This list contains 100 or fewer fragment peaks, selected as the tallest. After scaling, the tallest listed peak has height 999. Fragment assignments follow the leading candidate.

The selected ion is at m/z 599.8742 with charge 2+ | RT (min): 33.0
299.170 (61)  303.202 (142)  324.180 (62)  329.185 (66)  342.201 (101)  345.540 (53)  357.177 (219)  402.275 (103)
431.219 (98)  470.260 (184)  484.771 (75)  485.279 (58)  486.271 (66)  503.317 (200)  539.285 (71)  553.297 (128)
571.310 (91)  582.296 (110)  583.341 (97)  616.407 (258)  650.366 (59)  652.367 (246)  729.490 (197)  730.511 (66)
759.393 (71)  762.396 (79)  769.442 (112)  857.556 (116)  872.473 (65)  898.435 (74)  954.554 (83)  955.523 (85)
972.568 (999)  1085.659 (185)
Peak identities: y3 +VKG = 303.202 | y4 +V = 402.275 | y5 +T = 503.317 | y6 +L = 616.407 | y7 +L = 729.490 | y8 +Q = 857.556 | y9 +D = 972.568 | y10 +I = 1085.659 | b3 +LID = 342.201 | b4 +Q = 470.260 | b5 +L = 583.341 | y9-H2O = 954.554 | int. IDQ = 357.177
Leading candidate: LIDQLLTVVKG
ID confidence: high
Monoisotopic mass: 1197.7333 Da
Share of listed intensity explained: 62%
Neutral mass: 1197.734 Da
Residues whose order the peaks leave open: V9-G11

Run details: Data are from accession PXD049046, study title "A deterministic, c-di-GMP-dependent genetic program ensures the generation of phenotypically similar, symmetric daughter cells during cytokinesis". The sample under study is from Myxococcus xanthus. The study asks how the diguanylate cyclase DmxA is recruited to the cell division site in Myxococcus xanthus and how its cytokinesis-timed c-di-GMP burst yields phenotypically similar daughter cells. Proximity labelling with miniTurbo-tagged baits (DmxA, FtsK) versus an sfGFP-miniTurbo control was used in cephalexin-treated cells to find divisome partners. Recorded for this sample: material: cells; treatment: biotin 100 µM and cephalexin 35 µg/ml; time: 4 h; medium: 1% CTT liquid medium; extract: streptavidin enrichment of biotinylated proteins, on-bead tryptic digest. Digest: trypsin. MS instrument: Orbitrap Exploris 480 | fragmentation: HCD.